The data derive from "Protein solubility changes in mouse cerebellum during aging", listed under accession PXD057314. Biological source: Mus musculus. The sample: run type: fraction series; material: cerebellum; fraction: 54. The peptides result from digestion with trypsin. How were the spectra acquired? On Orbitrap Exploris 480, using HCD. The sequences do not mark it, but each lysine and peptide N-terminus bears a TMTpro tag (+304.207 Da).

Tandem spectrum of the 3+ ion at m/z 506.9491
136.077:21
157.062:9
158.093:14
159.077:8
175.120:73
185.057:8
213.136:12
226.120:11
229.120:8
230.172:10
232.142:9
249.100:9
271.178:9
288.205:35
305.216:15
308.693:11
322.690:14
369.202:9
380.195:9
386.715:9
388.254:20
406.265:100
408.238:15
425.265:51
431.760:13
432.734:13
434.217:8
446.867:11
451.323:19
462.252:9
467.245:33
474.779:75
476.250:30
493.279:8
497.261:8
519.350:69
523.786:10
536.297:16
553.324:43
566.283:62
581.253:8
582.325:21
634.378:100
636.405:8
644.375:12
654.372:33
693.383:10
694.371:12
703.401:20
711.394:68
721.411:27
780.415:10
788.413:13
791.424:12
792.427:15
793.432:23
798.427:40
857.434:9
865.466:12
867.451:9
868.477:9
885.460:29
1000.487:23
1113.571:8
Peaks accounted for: [(175.120, "y1 +R"), (288.205, "y2 +L"), (425.265, "y3 +H"), (213.136, "y3²⁺"), (553.324, "y4 +Q"), (654.372, "y5 +T"), (711.394, "y6 +G"), (798.427, "y7 +S"), (885.460, "y8 +S"), (1000.487, "y9 +D"), (1113.571, "y10 +L"), (406.265, "b1 +T"), (519.350, "b2 +L"), (634.378, "b3 +D"), (721.411, "b4 +S"), (865.466, "b6 +SG"), (158.093, "y1-NH3"), (271.178, "y2-NH3"), (408.238, "y3-NH3"), (536.297, "y4-NH3"), (693.383, "y6-H2O"), (694.371, "y6-NH3"), (780.415, "y7-H2O"), (867.451, "y8-H2O"), (703.401, "b4-H2O"), (159.077, "int. GT"), (229.120, "int. LD"), (305.216, "tag ion")]
What it could be:
  TLDSSGTQHLR (almost certain)
Modified residues: only the fixed ones | Theoretical neutral mass: 1517.8123 Da | Share of listed intensity explained: 60% | Backbone bonds with an ion: 10 of 10 | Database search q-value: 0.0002 | Protein match: BUD13 homolog (Bud13, Q8R149) | Position in protein: 281-291 | Taxon: Mus musculus | Neutral mass: 1517.825 Da | Residues the ladder does not order: none